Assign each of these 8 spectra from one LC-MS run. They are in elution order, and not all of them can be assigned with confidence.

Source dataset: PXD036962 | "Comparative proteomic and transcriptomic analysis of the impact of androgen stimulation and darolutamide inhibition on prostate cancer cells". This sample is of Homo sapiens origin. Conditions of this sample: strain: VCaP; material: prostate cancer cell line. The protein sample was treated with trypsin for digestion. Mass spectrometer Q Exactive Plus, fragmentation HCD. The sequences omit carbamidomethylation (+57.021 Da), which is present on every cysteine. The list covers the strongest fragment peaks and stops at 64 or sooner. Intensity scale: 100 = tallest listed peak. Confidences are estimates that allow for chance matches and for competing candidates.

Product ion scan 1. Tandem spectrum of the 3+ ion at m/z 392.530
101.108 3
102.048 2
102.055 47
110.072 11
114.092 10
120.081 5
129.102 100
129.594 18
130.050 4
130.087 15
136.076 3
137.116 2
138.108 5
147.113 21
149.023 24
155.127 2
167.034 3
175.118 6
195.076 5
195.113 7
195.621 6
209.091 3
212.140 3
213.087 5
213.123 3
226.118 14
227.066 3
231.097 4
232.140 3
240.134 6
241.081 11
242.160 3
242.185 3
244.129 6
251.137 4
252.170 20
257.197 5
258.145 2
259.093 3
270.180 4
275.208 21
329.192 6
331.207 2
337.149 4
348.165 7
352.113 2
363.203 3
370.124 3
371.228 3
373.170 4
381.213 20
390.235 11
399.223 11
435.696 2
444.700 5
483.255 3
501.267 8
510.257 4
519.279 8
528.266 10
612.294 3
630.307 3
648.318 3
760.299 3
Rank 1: [+27.9949]-LKEEEEDKK (fairly confident)
What each peak is:
y1-18: 129.102
imm. E: 102.055
y1: 147.113
y2: 275.208
b3-18: 381.213
b2-18: 252.170
y2-17(2+): 129.594
y1-17: 130.087
y3: 390.235
b3: 399.223
b4: 528.266
a1: 114.092
y4: 519.279
y4-18: 501.267
y3(2+): 195.621
y2(2+): 138.108
y7-18(2+): 444.700
y2-18: 257.197
b4-18: 510.257
y4-18(2+): 251.137
internal EDK: 373.170
b2: 270.180
imm. K: 101.108
y5: 648.318
y5-18: 630.307
a3: 371.228
a2: 242.185

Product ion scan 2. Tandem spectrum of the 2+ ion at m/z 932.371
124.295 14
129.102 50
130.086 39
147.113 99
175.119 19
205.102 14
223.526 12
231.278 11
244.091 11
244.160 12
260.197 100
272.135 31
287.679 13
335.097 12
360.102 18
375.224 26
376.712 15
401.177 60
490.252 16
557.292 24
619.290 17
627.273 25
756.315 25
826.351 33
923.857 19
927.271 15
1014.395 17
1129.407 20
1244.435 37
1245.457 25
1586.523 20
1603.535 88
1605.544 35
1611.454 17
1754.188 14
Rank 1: RDEPEEEEDDEDDLK with an M+1 precursor (confident)
What each peak is:
y2: 260.197
y1: 147.113
b13: 1603.535
b3: 401.177
y1-18: 129.102
y1-17: 130.086
b10: 1244.435
b2: 272.135
y3: 375.224
b6: 756.315
b5: 627.273
b9: 1129.407
b13-17: 1586.523
internal EDD: 360.102
y5: 619.290
b8: 1014.395
y4: 490.252

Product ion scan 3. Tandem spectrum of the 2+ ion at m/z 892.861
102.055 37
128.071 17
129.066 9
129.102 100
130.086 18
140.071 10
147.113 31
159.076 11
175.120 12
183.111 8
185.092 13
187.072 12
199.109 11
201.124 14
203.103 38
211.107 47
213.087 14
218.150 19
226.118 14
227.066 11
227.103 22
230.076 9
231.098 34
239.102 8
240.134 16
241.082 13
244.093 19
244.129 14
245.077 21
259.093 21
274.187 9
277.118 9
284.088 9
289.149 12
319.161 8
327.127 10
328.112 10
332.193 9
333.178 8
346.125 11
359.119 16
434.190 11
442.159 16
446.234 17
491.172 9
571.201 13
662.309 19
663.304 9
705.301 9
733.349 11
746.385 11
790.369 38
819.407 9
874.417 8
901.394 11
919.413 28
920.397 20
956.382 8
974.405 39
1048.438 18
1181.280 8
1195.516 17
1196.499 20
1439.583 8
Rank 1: TEDGGEFEEGASENNAK with an M+1 precursor (tentative)
What each peak is:
y1-18: 129.102
y8: 790.369
a2: 203.103
imm. E: 102.055
b2: 231.098
y1: 147.113
y9: 919.413
y6: 662.309
y2: 218.150
internal GGE: 244.093
y1-17: 130.086
y11: 1195.516
y4: 446.234
internal EDGG: 359.119
b5-18: 442.159
b2-18: 213.087
y2-17: 201.124
b6-18: 571.201
b3: 346.125
y9-18: 901.394
y7: 733.349
b3-18: 328.112
y3: 332.193
internal DGG: 230.076

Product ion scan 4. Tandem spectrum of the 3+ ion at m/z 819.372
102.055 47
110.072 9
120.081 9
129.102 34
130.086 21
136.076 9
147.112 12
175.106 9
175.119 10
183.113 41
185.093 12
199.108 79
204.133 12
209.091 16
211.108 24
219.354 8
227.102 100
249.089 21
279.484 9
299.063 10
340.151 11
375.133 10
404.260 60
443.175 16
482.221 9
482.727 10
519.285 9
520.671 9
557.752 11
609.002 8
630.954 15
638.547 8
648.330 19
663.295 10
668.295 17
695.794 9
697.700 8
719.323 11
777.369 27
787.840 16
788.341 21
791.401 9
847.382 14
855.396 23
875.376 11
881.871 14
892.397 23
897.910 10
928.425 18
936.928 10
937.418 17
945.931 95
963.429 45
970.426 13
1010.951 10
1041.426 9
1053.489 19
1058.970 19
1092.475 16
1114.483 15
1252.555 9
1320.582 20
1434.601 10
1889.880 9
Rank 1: EVE[-18.0106]PEPTEDKDLEADEEDTRK (leaning); alternatively E[-18.0106]VEPEPTEDKDLEADEEDTRK (doubtful)
The fragments leave the site open.
What each peak is (first sequence):
internal PE: 227.102
y16(2+): 945.931
internal PT: 199.108
y3: 404.260
a1: 102.055
y8: 963.429
y1-18: 129.102
y6: 777.369
b2-18: 211.108
y7: 892.397
y1-17: 130.086
y11: 1320.582
y5: 648.330
y18(2+): 1058.970
y16-17(2+): 937.418
internal PTED: 443.175
y9: 1092.475
internal E[-18.0106]P: 209.091
y19(2+): 1114.483
y1: 147.112
b3: 340.151
b8-18: 875.376
y16-18(2+): 936.928
y8(2+) 13C: 482.727
b6: 663.295
y8(2+): 482.221
y4: 519.285

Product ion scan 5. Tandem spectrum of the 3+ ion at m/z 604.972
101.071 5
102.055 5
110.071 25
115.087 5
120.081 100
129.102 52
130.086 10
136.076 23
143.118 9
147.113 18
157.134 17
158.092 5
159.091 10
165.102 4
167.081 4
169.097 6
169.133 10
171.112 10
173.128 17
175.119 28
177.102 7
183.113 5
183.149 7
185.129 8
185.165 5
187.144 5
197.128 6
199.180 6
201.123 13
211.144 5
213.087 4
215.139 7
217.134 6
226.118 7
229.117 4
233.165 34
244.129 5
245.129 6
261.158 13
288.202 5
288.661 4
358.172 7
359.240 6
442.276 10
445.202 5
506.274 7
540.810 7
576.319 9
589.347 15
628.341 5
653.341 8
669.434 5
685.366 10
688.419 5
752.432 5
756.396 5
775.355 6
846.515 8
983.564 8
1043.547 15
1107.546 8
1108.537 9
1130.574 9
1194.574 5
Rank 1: IFNDKSPEEVFM[+15.9949]AIR with an M+1 precursor (confident)
What each peak is:
imm. F: 120.081
a2: 233.165
y1: 175.119
y9-64: 1043.547
y5-64: 589.347
b2: 261.158
y4-64: 442.276
y10-64: 1130.574
y5: 653.341
y9: 1107.546
y4: 506.274
b3-17: 358.172
y3: 359.240
y4-17(2+): 245.129
internal NDKS: 445.202
imm. E: 102.055
y1-17: 158.092
y10: 1194.574
y2: 288.202

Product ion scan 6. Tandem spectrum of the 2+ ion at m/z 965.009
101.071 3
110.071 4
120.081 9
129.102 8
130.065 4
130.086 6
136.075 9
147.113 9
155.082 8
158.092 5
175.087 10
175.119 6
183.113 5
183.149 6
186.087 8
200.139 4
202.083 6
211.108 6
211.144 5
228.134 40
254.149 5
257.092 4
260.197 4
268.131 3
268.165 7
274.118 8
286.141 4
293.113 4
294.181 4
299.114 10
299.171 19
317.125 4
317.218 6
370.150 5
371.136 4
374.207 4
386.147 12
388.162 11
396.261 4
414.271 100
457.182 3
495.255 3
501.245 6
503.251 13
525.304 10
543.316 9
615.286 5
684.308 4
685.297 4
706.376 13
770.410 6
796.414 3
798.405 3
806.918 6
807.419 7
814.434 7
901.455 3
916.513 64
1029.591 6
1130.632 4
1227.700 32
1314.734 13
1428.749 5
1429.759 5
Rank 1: INAW[+15.9949]NSPTLPIYEPGLK (fairly confident)
What each peak is:
y4: 414.271
y8: 916.513
b2: 228.134
y11: 1227.700
b3: 299.171
internal PIYE: 503.251
y12: 1314.734
y6: 706.376
internal NAW[+15.9949]: 388.162
y5-18: 525.304
imm. Y: 136.075
y1: 147.113
y5: 543.316
y1-18: 129.102
internal AW[+15.9949]: 274.118
internal PG: 155.082
internal NA: 186.087
y14-17(2+): 807.419
internal PGL: 268.165
y1-17: 130.086
y3: 317.218
internal LP-28: 183.149
b2-17: 211.108
y9: 1029.591
internal NS: 202.083
b4: 501.245
y14-18(2+): 806.918
internal NA-28: 158.092
internal LP: 211.144
b5: 615.286
internal PIY: 374.207
y2: 260.197
internal W[+15.9949]N: 317.125
a2: 200.139
y4-18: 396.261
b6-17: 685.297
internal SPT: 286.141
b6-18: 684.308
internal YE: 293.113
internal SPT-18: 268.131

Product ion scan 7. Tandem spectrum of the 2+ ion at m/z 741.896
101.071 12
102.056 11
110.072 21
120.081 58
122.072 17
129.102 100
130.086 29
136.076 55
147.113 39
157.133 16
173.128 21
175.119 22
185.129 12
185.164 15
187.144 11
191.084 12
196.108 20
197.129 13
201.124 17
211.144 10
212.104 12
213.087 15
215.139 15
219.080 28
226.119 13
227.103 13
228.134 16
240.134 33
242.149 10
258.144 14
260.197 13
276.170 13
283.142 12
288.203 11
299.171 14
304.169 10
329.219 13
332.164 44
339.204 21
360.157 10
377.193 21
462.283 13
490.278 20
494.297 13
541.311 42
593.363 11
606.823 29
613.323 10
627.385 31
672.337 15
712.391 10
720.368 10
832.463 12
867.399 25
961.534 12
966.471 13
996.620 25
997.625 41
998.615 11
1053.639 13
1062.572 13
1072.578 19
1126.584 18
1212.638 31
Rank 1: K[+27.9949]TVTAM[+15.9949]DVVYALK (leaning); alternatively [+27.9949]-KTVTAM[+15.9949]DVVYALK (doubtful); alternatively KT[+27.9949]VTAM[+15.9949]DVVYALK (doubtful)
The fragments leave the site open.
What each peak is (first sequence):
a1: 129.102
imm. Y: 136.076
y1: 147.113
b2-18: 240.134
y1-17: 130.086
b3-18: 339.204
y10: 1126.584
b2: 258.144
y2: 260.197
y4: 494.297
a3: 329.219
y9-64: 961.534
y5: 593.363
y11(2+): 613.323

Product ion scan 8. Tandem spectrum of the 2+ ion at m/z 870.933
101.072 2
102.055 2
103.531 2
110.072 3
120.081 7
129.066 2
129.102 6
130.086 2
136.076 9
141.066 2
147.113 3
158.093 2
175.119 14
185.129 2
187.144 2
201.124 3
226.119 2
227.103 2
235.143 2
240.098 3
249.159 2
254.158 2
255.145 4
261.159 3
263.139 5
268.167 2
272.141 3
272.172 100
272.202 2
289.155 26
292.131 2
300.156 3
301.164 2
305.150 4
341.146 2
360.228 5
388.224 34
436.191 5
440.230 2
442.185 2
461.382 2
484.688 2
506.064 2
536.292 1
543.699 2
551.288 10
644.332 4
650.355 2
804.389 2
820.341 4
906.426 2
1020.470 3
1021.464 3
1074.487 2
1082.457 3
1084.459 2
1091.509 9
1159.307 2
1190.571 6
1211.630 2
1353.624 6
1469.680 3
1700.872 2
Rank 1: [+27.9949]-FLVYVANFDEKDPR (fairly confident)
What each peak is:
y2: 272.172
b3: 388.224
b2: 289.155
y1: 175.119
b4: 551.288
y9: 1091.509
imm. Y: 136.076
imm. F: 120.081
y11: 1353.624
y10: 1190.571
internal VY: 263.139
a3: 360.228
y5: 644.332
y2-17: 255.145
a2: 261.159
b12: 1469.680
y8: 1020.470
b5: 650.355
y7: 906.426
internal VY-28: 235.143
y1-17: 158.093
y9-17: 1074.487
imm. E: 102.055
y2-18: 254.158